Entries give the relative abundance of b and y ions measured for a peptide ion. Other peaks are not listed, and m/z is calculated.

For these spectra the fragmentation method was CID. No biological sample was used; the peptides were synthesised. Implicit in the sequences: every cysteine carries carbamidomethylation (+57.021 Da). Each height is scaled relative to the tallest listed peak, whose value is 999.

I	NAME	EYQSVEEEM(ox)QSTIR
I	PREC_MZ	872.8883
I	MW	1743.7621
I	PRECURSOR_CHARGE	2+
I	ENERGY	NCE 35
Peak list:
288.203  35 "y2"
293.113  9 "b2"
389.251  111 "y3"
421.172  34 "b3"
476.283  160 "y4"
505.235  6 "y8^2"
508.204  21 "b4"
604.341  123 "y5"
607.272  71 "b5"
619.290  10 "y10^2"
662.806  28 "y11^2"
726.835  223 "y12^2"
736.315  48 "b6"
751.377  208 "y6"
808.367  88 "y13^2"
865.357  9 "b7"
880.419  164 "y7"
994.400  41 "b8"
1009.462  344 "y8"
1138.505  999 "y9"
1141.435  49 "b9"
1237.573  104 "y10"
1269.494  79 "b10"
1324.605  204 "y11"
1356.526  82 "b11"
1452.663  14 "y12"
1457.574  29 "b12"
1570.658  62 "b13"
1615.727  1 "y13"
$$$$

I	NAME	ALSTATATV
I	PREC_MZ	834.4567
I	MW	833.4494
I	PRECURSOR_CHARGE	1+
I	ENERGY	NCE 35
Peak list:
272.160  13 "b3"
290.171  11 "y3"
373.208  91 "b4"
391.219  32 "y4"
444.245  218 "b5"
462.256  49 "y5"
545.293  314 "b6"
563.304  169 "y6"
616.330  999 "b7"
650.336  129 "y7"
717.378  946 "b8"
763.420  10 "y8"
$$$$

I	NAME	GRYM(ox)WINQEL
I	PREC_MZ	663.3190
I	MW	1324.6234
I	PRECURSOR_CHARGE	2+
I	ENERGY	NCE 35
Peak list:
214.130  5 "b2"
261.145  28 "y2"
377.193  16 "b3"
389.203  46 "y3"
412.200  6 "b6^2"
469.221  14 "b7^2"
503.246  195 "y4"
524.229  110 "b4"
533.250  120 "b8^2"
597.772  999 "b9^2"
616.330  64 "y5"
710.308  77 "b5"
802.409  69 "y6"
823.392  419 "b6"
937.435  124 "b7"
949.445  14 "y7"
1065.493  199 "b8"
1112.508  18 "y8"
1194.536  14 "b9"
$$$$

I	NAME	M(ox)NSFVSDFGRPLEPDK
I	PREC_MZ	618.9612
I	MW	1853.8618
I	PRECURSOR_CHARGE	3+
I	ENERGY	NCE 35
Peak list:
180.100  2 "y3^2"
262.086  158 "b2"
262.140  158 "y2"
301.163  14 "y5^2"
349.118  82 "b3"
359.193  145 "y3"
427.740  22 "y7^2"
456.251  57 "y8^2"
488.235  59 "y4"
496.186  64 "b4"
529.785  261 "y9^2"
579.256  61 "b10^2"
587.299  143 "y10^2"
595.254  77 "b5"
601.319  330 "y5"
627.782  16 "b11^2"
630.815  316 "y11^2"
680.349  634 "y12^2"
682.286  47 "b6"
684.324  17 "b12^2"
698.372  65 "y6"
748.846  54 "b13^2"
753.883  999 "y13^2"
797.372  925 "b14^2"
797.399  925 "y14^2"
854.420  183 "y15^2"
854.473  183 "y7"
854.885  183 "b15^2"
911.495  17 "y8"
944.382  15 "b8"
1001.403  18 "b9"
1058.563  8 "y9"
1157.504  8 "b10"
1173.590  1 "y10"
1260.622  5 "y11"
1367.641  1 "b12"
1496.684  1 "b13"
$$$$

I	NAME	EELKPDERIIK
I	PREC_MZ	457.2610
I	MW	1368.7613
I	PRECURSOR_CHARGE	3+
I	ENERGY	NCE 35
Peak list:
147.113  10 "y1"
187.144  1 "y3^2"
259.092  7 "b2"
260.197  3 "y2"
265.195  17 "y4^2"
329.716  999 "y5^2"
356.679  1 "b6^2"
372.177  2 "b3"
373.281  3 "y3"
387.229  2 "y6^2"
421.201  1 "b7^2"
435.756  46 "y7^2"
499.803  13 "y8^2"
500.271  13 "b4"
529.382  1 "y4"
555.793  2 "b9^2"
556.345  51 "y9^2"
612.335  26 "b10^2"
658.425  1 "y5"
712.351  143 "b6"
773.452  1 "y6"
841.394  1 "b7"
870.504  2 "y7"
$$$$

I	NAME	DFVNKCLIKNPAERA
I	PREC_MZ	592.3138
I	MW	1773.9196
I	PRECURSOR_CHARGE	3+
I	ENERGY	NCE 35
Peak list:
188.103  1 "y3^2"
223.622  1 "y4^2"
246.156  52 "y2"
263.103  152 "b2"
272.148  75 "y5^2"
329.169  72 "y6^2"
362.171  30 "b3"
375.199  34 "y3"
382.673  7 "b6^2"
393.217  108 "y7^2"
439.215  18 "b7^2"
446.236  72 "y4"
449.759  31 "y8^2"
476.214  23 "b4"
495.758  9 "b8^2"
506.301  25 "y9^2"
543.289  999 "y5"
559.805  80 "b9^2"
586.316  63 "y10^2"
604.309  17 "b5"
616.826  282 "b10^2"
650.364  158 "y11^2"
657.331  756 "y6"
665.353  15 "b11^2"
700.871  23 "b12^2"
707.385  657 "y12^2"
756.919  859 "y13^2"
764.340  52 "b6"
765.393  56 "b13^2"
785.426  232 "y7"
830.454  12 "y14^2"
843.443  15 "b14^2"
877.424  124 "b7"
898.510  29 "y8"
990.508  243 "b8"
1011.595  15 "y9"
1118.603  56 "b9"
1171.625  14 "y10"
1232.646  4 "b10"
$$$$

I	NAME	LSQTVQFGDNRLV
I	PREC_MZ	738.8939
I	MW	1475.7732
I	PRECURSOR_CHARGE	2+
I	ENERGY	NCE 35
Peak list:
231.170  13 "y2"
329.182  47 "b3"
337.185  4 "y6^2"
387.271  77 "y3"
430.230  56 "b4"
474.749  14 "y8^2"
501.314  346 "y4"
524.283  17 "y9^2"
529.298  175 "b5"
616.341  239 "y5"
623.812  246 "b11^2"
638.836  305 "y11^2"
657.357  218 "b6"
673.363  697 "y6"
680.354  603 "b12^2"
682.352  87 "y12^2"
804.425  144 "b7"
820.431  672 "y7"
861.446  72 "b8"
948.490  999 "y8"
976.473  140 "b9"
1047.558  224 "y9"
1090.516  33 "b10"
1148.606  215 "y10"
1246.617  52 "b11"
1276.664  16 "y11"
1359.702  1 "b12"
1363.696  4 "y12"
$$$$

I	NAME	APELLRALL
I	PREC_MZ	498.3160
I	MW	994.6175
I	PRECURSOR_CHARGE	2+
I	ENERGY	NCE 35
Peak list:
169.097  62 "b2"
245.186  40 "y2"
293.208  1 "y5^2"
298.140  119 "b3"
316.223  16 "y3"
340.708  69 "b6^2"
349.750  1 "y6^2"
376.227  116 "b7^2"
411.224  124 "b4"
414.271  25 "y7^2"
432.769  999 "b8^2"
462.797  868 "y8^2"
472.324  202 "y4"
524.308  65 "b5"
585.408  334 "y5"
680.409  108 "b6"
698.492  235 "y6"
751.446  200 "b7"
827.535  246 "y7"
864.530  241 "b8"
924.588  10 "y8"
$$$$

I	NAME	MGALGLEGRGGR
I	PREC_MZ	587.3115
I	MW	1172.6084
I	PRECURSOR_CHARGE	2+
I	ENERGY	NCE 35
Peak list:
175.119  61 "y1"
189.069  259 "b2"
232.140  73 "y2"
260.106  999 "b3"
289.162  339 "y3"
316.167  33 "y6^2"
372.709  64 "y7^2"
373.190  102 "b4"
401.220  287 "y8^2"
430.212  177 "b5"
443.234  94 "b9^2"
445.263  42 "y4"
457.762  343 "y9^2"
493.281  369 "y10^2"
500.256  33 "b11^2"
502.284  886 "y5"
521.791  359 "y11^2"
543.296  144 "b6"
631.327  209 "y6"
672.339  148 "b7"
729.360  31 "b8"
744.411  104 "y7"
801.433  363 "y8"
885.461  263 "b9"
914.517  119 "y9"
942.483  58 "b10"
985.554  17 "y10"
999.504  353 "b11"
1042.575  20 "y11"
$$$$

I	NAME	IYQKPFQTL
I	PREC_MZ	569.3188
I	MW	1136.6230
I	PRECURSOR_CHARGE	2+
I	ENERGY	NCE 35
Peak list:
233.150  261 "y2"
277.155  445 "b2"
361.208  28 "y3"
367.216  1 "y6^2"
389.218  2 "b6^2"
405.213  402 "b3"
431.245  131 "y7^2"
453.248  40 "b7^2"
503.771  444 "b8^2"
508.277  14 "y4"
512.777  281 "y8^2"
533.308  169 "b4"
605.329  406 "y5"
630.361  8 "b5"
733.424  519 "y6"
777.429  88 "b6"
861.483  999 "y7"
905.488  500 "b7"
1006.536  58 "b8"
1024.546  66 "y8"
$$$$

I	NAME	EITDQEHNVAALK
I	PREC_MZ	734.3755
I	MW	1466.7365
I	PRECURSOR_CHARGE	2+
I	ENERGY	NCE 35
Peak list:
243.134  11 "b2"
260.197  97 "y2"
308.195  18 "y6^2"
331.234  125 "y3"
344.182  13 "b3"
402.271  212 "y4"
427.188  9 "b7^2"
441.246  46 "y8^2"
459.209  41 "b4"
484.209  7 "b8^2"
501.340  87 "y5"
505.275  97 "y9^2"
562.788  299 "y10^2"
569.262  81 "b10^2"
587.267  51 "b5"
604.781  203 "b11^2"
613.312  965 "y11^2"
615.382  288 "y6"
661.323  47 "b12^2"
669.854  128 "y12^2"
716.310  999 "b6"
752.441  363 "y7"
853.369  97 "b7"
881.484  299 "y8"
967.412  92 "b8"
1009.543  195 "y9"
1066.480  210 "b9"
1124.569  181 "y10"
1137.517  142 "b10"
1208.554  243 "b11"
1225.617  156 "y11"
1321.638  260 "b12"
$$$$

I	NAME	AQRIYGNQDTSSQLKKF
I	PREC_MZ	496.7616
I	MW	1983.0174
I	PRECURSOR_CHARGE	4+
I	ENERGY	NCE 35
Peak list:
141.430  1 "y3^3"
166.086  126 "y1"
178.606  7 "b3^2"
200.103  43 "b2"
211.642  4 "y3^2"
221.811  6 "y5^3"
235.148  27 "b4^2"
268.184  9 "y4^2"
294.181  59 "y2"
313.515  5 "y8^3"
316.679  67 "b5^2"
332.213  6 "y5^2"
345.190  15 "b6^2"
351.857  9 "y9^3"
356.204  64 "b3"
375.729  35 "y6^2"
394.544  131 "y10^3"
402.212  105 "b7^2"
419.245  131 "y7^2"
422.276  82 "y3"
432.558  169 "y11^3"
451.565  78 "y12^3"
466.241  193 "b8^2"
469.769  503 "y8^2"
505.919  32 "y13^3"
523.754  110 "b9^2"
527.282  999 "y9^2"
535.360  46 "y4"
543.614  50 "y14^3"
564.288  37 "b15^3"
591.312  198 "y10^2"
595.648  531 "y15^3"
617.794  35 "b11^2"
632.352  201 "b5"
638.334  192 "y16^3"
648.333  100 "y11^2"
676.844  450 "y12^2"
689.373  104 "b6"
758.376  92 "y13^2"
803.416  65 "b7"
837.483  13 "y7"
845.929  20 "b15^2"
892.968  3 "y15^2"
909.977  1 "b16^2"
931.474  3 "b8"
938.531  7 "y8"
1046.501  1 "b9"
1053.557  3 "y9"
$$$$

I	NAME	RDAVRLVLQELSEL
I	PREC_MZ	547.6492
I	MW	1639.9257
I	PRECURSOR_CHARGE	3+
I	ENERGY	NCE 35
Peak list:
172.090  1 "b3^2"
221.624  1 "b4^2"
261.145  27 "y2"
272.135  1 "b2"
299.675  2 "b5^2"
343.172  1 "b3"
348.177  49 "y3"
356.217  2 "b6^2"
405.751  24 "b7^2"
442.241  2 "b4"
461.261  52 "y4"
462.293  31 "b8^2"
526.322  107 "b9^2"
590.844  82 "b10^2"
600.353  1 "y10^2"
647.385  300 "b11^2"
649.888  5 "y11^2"
685.406  1 "y12^2"
690.902  226 "b12^2"
711.426  1 "b6"
718.362  7 "y6"
742.920  1 "y13^2"
755.423  999 "b13^2"
810.494  1 "b7"
831.446  5 "y7"
923.578  1 "b8"
930.514  1 "y8"
1043.598  1 "y9"
$$$$

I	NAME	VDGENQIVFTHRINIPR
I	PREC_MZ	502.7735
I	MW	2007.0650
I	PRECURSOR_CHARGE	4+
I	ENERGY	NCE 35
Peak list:
175.119  2 "y1"
193.132  1 "y3^2"
215.103  44 "b2"
256.833  1 "y6^3"
272.124  4 "b3"
272.172  4 "y2"
302.519  3 "y7^3"
336.202  2 "y8^3"
385.224  29 "y9^3"
385.256  29 "y3"
401.167  3 "b4"
453.275  23 "y7^2"
455.942  24 "y11^3"
466.237  1 "b12^3"
498.628  1 "y12^3"
503.932  1 "b13^3"
515.210  2 "b5"
536.642  132 "y13^3"
541.946  3 "b14^3"
577.333  116 "y9^2"
579.641  20 "b15^3"
579.657  20 "y14^3"
598.664  999 "y15^3"
611.992  7 "b16^3"
612.383  7 "y5"
620.801  1 "b11^2"
626.867  137 "y10^2"
637.006  653 "y16^3"
643.268  31 "b6"
683.409  47 "y11^2"
698.852  1 "b12^2"
747.439  7 "y12^2"
755.394  1 "b13^2"
756.352  17 "b7"
768.484  1 "y6"
804.460  9 "y13^2"
855.421  4 "b8"
868.958  1 "b15^2"
868.981  1 "y14^2"
905.543  1 "y7"
1002.489  1 "b9"
1103.537  1 "b10"
$$$$